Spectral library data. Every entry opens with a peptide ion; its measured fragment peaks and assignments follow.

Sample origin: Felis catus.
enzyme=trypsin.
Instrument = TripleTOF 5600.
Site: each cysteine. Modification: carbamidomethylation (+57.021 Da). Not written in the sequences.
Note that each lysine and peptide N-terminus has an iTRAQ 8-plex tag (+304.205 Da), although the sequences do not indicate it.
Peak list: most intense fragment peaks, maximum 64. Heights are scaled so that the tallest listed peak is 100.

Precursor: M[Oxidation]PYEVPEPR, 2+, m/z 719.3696
145.103 = 7 / 147.109 = 7 / 158.091 = 6 = y1-NH3
162.093 = 11 / 163.106 = 7 / 175.115 = 20
201.185 = 14 / 203.184 = 11 / 219.192 = 6
255.144 = 12 = y2-NH3 / 272.172 = 57 = y2 / 290.146 = 6
305.210 = 11 = intact tag / 376.248 = 22 / 388.248 = 30
452.248 = 37 = b1 / 491.275 = 29 / 491.291 = 9
498.269 = 8 = y4 / 535.258 = 7 / 597.321 = 8
597.337 = 15 = y5 / 638.356 = 6 / 687.351 = 18
687.374 = 43 = prec-CH4SO(2+) / 726.383 = 10 = y6 / 735.313 = 7
777.403 = 6 = b4-CH4SO / 782.380 = 7 / 782.413 = 6
841.405 = 6 = b4 / 882.344 = 14 / 882.384 = 24
882.416 = 9 / 901.415 = 9 / 946.372 = 7
972.463 = 7 / 986.451 = 7 / 986.492 = 47 = y8
986.527 = 49 / 997.383 = 7 / 997.402 = 14
997.425 = 10 / 1042.536 = 6 / 1061.410 = 8
1068.416 = 22 / 1068.450 = 43 / 1068.475 = 10
1069.496 = 16 / 1069.542 = 46 / 1102.575 = 7 = b7-CH4SO
1132.433 = 20 / 1132.481 = 7 / 1133.525 = 15
1133.548 = 9 / 1133.575 = 7 / 1154.461 = 8
1207.524 = 7 / 1226.535 = 8 / 1226.565 = 6
1228.572 = 8 / 1230.582 = 7 / 1354.626 = 7
1372.647 = 100
Posterior probability: 99%

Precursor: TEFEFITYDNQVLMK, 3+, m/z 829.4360
136.076 = 28 = imm. Y / 139.088 = 6 / 143.105 = 12
145.100 = 7 / 145.109 = 6 / 147.110 = 7
149.116 = 7 / 197.129 = 7 / 200.139 = 5
201.182 = 26 / 203.183 = 12 / 205.189 = 12
219.195 = 19 / 221.194 = 9 / 223.201 = 11
226.082 = 6 / 237.123 = 16 = internal TY-CO / 243.109 = 9 = internal NQ
265.115 = 4 = internal TY / 277.119 = 6 = internal EF / 279.096 = 6 = internal YD
305.209 = 11 = intact tag / 341.106 = 5 / 344.199 = 6 = internal VLM
358.137 = 5 / 380.145 = 6 = internal TYD / 388.253 = 6
406.258 = 12 = b1 / 418.291 = 10 / 451.312 = 42 = y1
452.304 = 6 / 535.299 = 31 = b2 / 582.340 = 12
582.358 = 31 = y2 / 654.349 = 5 / 654.385 = 5
682.356 = 25 = b3 / 682.386 = 8 / 695.438 = 50 = y3
709.456 = 6 / 783.404 = 6 / 783.426 = 6
793.401 = 6 = b4-H2O / 794.502 = 13 = y4 / 803.445 = 8
811.375 = 10 / 811.408 = 100 = b4 / 812.426 = 16
902.512 = 9 / 930.456 = 10 / 930.487 = 10 = a5
958.469 = 75 = b5 / 958.504 = 11 / 959.443 = 6
960.465 = 6 / 1043.569 = 6 = a6 / 1071.516 = 6
1071.560 = 24 = b6 / 1071.598 = 10 / 1072.540 = 5
1154.581 = 21 = b7-H2O / 1154.632 = 5 / 1172.595 = 6
1172.626 = 7 = b7
Posterior probability: 99%

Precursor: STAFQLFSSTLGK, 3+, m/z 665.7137
129.105 = 5 / 136.078 = 7 / 139.090 = 6
141.097 = 6 / 143.108 = 10 / 145.102 = 5
145.112 = 6 / 147.114 = 8 / 157.136 = 5
187.146 = 19 / 201.186 = 18 / 203.186 = 10
205.193 = 8 / 213.090 = 5 / 215.125 = 4
215.143 = 11 / 219.197 = 16 / 221.196 = 9
223.203 = 9 / 233.166 = 4 / 235.111 = 8
243.136 = 8 / 258.112 = 4 / 276.136 = 13
300.159 = 5 / 305.210 = 11 = intact tag / 374.240 = 4
392.242 = 6 = b1 / 418.293 = 7 / 442.268 = 4
451.315 = 31 = y1 / 475.277 = 7 = b2-H2O / 493.292 = 9 = b2
508.336 = 72 = y2 / 538.351 = 5 / 546.290 = 5
546.321 = 10 = b3-H2O / 564.330 = 52 = b3 / 565.351 = 4
621.417 = 24 = y3 / 653.412 = 5 / 673.445 = 4
683.407 = 4 / 711.348 = 5 / 711.394 = 47
711.399 = 10 = b4 / 722.461 = 11 = y4 / 746.465 = 4
785.420 = 4 / 809.503 = 6 = y5 / 811.450 = 7
839.448 = 100 / 839.454 = 8 = b5 / 840.412 = 6
896.500 = 9 / 896.531 = 9 = y6 / 924.534 = 4 = a6
952.495 = 7 / 952.523 = 39 / 952.535 = 18 = b6
952.555 = 19 / 952.575 = 7 / 1043.585 = 5 = y7
1276.633 = 5
Posterior probability: 99%

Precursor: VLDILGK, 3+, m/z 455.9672
129.102 = 2 / 130.087 = 2 / 139.085 = 4
141.092 = 4 / 143.095 = 3 / 143.107 = 6
145.105 = 10 / 147.109 = 4 / 149.116 = 4
157.095 = 1 / 163.111 = 2 / 183.114 = 1
188.152 = 1 / 199.181 = 1 / 201.124 = 4 = internal LD-CO
201.183 = 18 / 203.183 = 9 / 205.190 = 8
215.119 = 1 / 219.193 = 12 / 221.193 = 6
223.105 = 1 / 223.201 = 5 / 227.122 = 2
229.118 = 5 = internal LD / 244.150 = 1 / 272.143 = 1
288.144 = 1 / 290.154 = 3 / 304.225 = 3
305.207 = 3 / 305.211 = 13 = intact tag / 376.283 = 6 = a1
403.278 = 2 / 404.278 = 42 = b1 / 414.208 = 1
451.316 = 10 = y1 / 489.372 = 1 = a2 / 507.339 = 2
508.340 = 45 = y2 / 509.327 = 6 / 517.357 = 12 = b2
621.421 = 11 = y3 / 622.412 = 1 / 631.381 = 2
631.404 = 2 / 632.389 = 100 = b3 / 633.427 = 2
634.373 = 1 / 717.474 = 3 = y4-NH3 / 717.505 = 1
745.464 = 15 = b4 / 745.505 = 3
Posterior probability: 99%

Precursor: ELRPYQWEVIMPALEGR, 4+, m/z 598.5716
104.056 = 8 / 110.073 = 6 / 129.105 = 6
130.068 = 9 / 136.077 = 9 = imm. Y / 141.107 = 6
145.103 = 4 / 147.114 = 5 / 158.094 = 7 = y1-NH3
159.095 = 21 = imm. W / 169.100 = 12 / 169.135 = 4
201.186 = 10 / 203.188 = 5 / 205.192 = 4
211.148 = 4 / 219.195 = 6 / 221.193 = 5
232.135 = 6 = y2 / 232.149 = 11 / 233.135 = 5
282.181 = 7 = internal PAL / 305.213 = 9 = intact tag / 361.188 = 5 = y3
362.228 = 5 / 418.298 = 10 / 434.253 = 9 = b1
451.309 = 17 / 451.326 = 10 / 474.263 = 15 = y4
475.322 = 5 / 545.297 = 9 = y5 / 545.318 = 8
547.330 = 6 = b2 / 550.379 = 4 / 566.336 = 5
639.343 = 15 = b7(2+) / 642.351 = 100 = y6 / 642.367 = 11
642.379 = 16 / 689.869 = 9 / 704.383 = 13
739.410 = 4 / 773.357 = 6 / 773.393 = 11 = y7
886.458 = 5 / 963.563 = 4 = b5 / 985.523 = 4
1063.614 = 12 = a6 / 1091.607 = 28 / 1091.619 = 4 = b6
1201.600 = 4 / 1224.617 = 4 / 1224.682 = 4
1249.668 = 11 / 1278.653 = 4 / 1278.708 = 6
1378.731 = 5 = a8 / 1406.689 = 4 / 1406.724 = 68
1406.742 = 4 = b8 / 1505.803 = 25 = b9 / 1506.836 = 9
1618.892 = 5 = b10
Posterior probability: 99%

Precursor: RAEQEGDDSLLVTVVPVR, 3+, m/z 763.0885
136.074 = 15 / 139.086 = 11 / 141.095 = 17
143.103 = 22 / 145.101 = 15 / 147.110 = 12
175.117 = 32 = y1 / 185.091 = 13 / 186.122 = 14 = y3(2+)
197.128 = 8 / 201.124 = 9 / 201.183 = 33
203.184 = 17 / 205.189 = 14 / 213.085 = 47
219.193 = 20 / 221.194 = 10 / 223.201 = 9
228.133 = 10 / 282.179 = 10 / 284.124 = 20
304.226 = 9 / 305.210 = 21 = intact tag / 354.215 = 25 = y3-NH3
371.236 = 15 = y3 / 376.289 = 12 / 403.280 = 9
404.278 = 100 / 418.292 = 13 / 420.232 = 19
451.312 = 15 / 470.311 = 15 = y4 / 517.360 = 77
524.829 = 10 / 569.381 = 15 = y5 / 587.398 = 11
588.400 = 98 / 670.410 = 36 / 670.435 = 23 = y6
670.457 = 9 / 701.471 = 15 / 701.496 = 17
706.474 = 10 / 706.498 = 10 / 769.473 = 12
769.501 = 33 = y7 / 770.492 = 8 / 815.520 = 26
815.540 = 14 / 815.568 = 9 / 882.572 = 19 = y8
882.603 = 13 / 1090.553 = 15 = b7 / 1144.672 = 8
1163.668 = 14 / 1205.567 = 42 = b8 / 1274.587 = 19 = b9-H2O
1278.693 = 10 / 1278.698 = 10 / 1292.598 = 35 = b9
1387.663 = 10 = b10-H2O / 1405.715 = 11 / 1518.770 = 8 = b11
1525.854 = 10
Posterior probability: 99%